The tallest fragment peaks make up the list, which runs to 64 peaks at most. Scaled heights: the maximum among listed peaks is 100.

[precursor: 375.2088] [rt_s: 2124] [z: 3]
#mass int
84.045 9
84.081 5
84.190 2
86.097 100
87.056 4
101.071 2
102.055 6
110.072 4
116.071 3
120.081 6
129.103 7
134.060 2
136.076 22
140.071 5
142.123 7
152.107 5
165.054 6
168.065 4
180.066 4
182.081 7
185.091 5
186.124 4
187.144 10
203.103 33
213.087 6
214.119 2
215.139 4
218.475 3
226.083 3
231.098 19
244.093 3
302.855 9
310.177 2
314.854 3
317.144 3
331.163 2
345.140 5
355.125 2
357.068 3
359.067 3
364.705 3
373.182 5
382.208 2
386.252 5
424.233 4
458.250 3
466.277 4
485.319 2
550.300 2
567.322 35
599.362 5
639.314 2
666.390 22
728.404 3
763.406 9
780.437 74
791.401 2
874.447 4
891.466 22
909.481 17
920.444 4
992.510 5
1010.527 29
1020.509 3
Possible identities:
* LTENVTRKY [almost certain]
PTMs: none; Error: +1.1 ppm; Intensity explained: 79%; Protein: Mitogen-activated protein kinase kinase kinase 2 (MAP3K2, Q9Y2U5); Taxon: Homo sapiens; Order not shown by the fragments: none
What each peak is:
182.08	y1
310.18	y2
466.28	y3
567.32	y4
666.39	y5
780.44	y6
909.48	y7
1010.53	y8
215.14	b2
550.30	y4-17
763.41	y6-17
382.21	y6-17^2
891.47	y7-18
992.51	y8-18
187.14	a2
186.12	internal-NV-28
203.10	internal-TE-28
213.09	internal-TE-18
214.12	internal-NV
226.08	internal-EN-18
231.10	internal-TE
244.09	internal-EN
345.14	internal-TEN
386.25	internal-TRK
485.32	internal-VTRK
84.05	imm E-18
84.08	imm K-17
86.10	imm L/I
87.06	imm N
102.06	imm E
136.08	imm Y

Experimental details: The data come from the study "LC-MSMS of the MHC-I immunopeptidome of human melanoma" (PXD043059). Species sampled: Homo sapiens. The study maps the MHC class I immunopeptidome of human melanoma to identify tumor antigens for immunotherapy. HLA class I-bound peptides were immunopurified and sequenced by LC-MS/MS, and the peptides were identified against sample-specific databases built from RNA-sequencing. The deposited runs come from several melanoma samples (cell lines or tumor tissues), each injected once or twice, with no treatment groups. The spectra come from peptides that were not subjected to protease digestion. Instrument: orbitrap.